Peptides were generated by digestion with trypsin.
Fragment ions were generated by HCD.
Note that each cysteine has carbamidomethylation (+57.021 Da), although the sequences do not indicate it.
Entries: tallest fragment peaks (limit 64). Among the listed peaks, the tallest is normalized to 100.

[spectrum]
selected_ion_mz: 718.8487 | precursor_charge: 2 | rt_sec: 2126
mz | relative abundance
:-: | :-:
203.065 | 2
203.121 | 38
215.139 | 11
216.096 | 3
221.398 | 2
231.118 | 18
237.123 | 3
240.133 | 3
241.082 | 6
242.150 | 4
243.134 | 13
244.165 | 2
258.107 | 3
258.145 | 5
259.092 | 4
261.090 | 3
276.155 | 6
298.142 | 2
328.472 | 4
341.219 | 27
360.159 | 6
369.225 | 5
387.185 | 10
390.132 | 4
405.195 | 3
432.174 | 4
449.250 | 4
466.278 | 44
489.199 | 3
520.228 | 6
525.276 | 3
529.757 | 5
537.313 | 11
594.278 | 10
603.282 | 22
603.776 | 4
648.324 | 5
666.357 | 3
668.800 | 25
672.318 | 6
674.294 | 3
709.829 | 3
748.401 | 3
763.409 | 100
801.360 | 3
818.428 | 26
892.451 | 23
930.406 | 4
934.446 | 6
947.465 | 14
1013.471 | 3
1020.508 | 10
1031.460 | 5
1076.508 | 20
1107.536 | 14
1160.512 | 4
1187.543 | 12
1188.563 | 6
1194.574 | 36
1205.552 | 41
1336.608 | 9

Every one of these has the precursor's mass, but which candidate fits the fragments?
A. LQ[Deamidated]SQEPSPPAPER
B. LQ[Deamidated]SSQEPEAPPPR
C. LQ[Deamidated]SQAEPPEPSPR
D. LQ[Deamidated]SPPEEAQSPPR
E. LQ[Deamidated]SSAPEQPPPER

Select B (LQ[Deamidated]SSQEPEAPPPR). b and y ion matches: 4 for A, 11 for B, 3 for C, 4 for D and 4 for E.

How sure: high, 90%
Assignments:
* 763.409 = y7
* 466.278 = y4
* 1194.574 = y11
* 892.451 = y8
* 1107.536 = y10
* 243.134 = b2
* 537.313 = y5
* 215.139 = a2
* 1020.508 = y9
* 369.225 = y3
* 449.250 = y4-NH3
* 432.174 = int. Q[Deamidated]SSQ
* 666.357 = y6
* 674.294 = b6
* 258.107 = int. QE
* 216.096 = int. SQ
* 298.142 = int. PEA